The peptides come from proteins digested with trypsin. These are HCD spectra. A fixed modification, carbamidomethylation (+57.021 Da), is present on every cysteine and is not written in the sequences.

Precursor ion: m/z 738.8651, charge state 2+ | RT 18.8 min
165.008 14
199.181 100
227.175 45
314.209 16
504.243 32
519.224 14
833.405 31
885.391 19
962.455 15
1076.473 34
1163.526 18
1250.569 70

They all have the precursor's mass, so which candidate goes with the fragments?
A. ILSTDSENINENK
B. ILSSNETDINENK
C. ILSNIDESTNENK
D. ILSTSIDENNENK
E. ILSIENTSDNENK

The answer is ILSSNETDINENK, option B. How many b and y ions match? 5 for A, 8 for B, 5 for C, 5 for D and 5 for E.

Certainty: near certain
Fragment ions: 199.18 a2, 227.18 b2, 314.21 b3, 504.24 y4, 833.41 y7, 962.46 y8, 1076.47 y9, 1163.53 y10, 1250.57 y11